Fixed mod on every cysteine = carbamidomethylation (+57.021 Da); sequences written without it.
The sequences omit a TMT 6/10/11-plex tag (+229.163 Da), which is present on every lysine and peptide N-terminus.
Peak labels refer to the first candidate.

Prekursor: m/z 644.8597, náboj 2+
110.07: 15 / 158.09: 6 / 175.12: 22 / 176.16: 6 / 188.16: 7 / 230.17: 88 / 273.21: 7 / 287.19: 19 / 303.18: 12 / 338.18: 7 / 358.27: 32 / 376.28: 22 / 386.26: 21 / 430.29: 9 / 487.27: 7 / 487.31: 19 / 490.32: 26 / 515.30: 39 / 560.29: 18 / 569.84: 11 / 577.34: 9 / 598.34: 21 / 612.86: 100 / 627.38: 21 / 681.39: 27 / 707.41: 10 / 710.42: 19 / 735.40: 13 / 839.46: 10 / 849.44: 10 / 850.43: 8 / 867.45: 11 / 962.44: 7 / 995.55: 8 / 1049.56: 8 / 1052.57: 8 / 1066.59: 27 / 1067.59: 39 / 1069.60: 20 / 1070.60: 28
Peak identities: imm(H) = 110.07, intact tag = 230.17, b_1+ = 287.19, a_2+ = 358.27, y_1+ = 376.28, b_2+ = 386.26, a_3+ = 487.31, y_2+ = 490.32, b_3+ = 515.30, b_4-CH4SO+ = 598.34, prec-CH4SO++ = 612.86, y_3+ = 627.38, y_4-CH4SO+ = 710.42, b_5-CH4SO+ = 735.40, y_5-CH4SO+ = 839.46, b_6-CH4SO+ = 849.44
Sequences that fit: {"GVEM(+15.99)HNK": 0.99}
Modifications: oxidation on M4; Calculated mass: 1287.7011 Da; Intensity explained: 59%; Bond coverage: 6 of 6; From protein: Hexokinase-2 (Hk2, O08528); Position in protein: 552-558; Organism: Mus musculus; Measured neutral mass: 1287.705 Da

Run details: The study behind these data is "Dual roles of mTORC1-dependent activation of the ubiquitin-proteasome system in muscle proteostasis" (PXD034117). Taxonomy: Mus musculus. Experimental condition: material: skeletal muscle. The peptides result from digestion with trypsin. The instrument in this experiment was Q Exactive HF.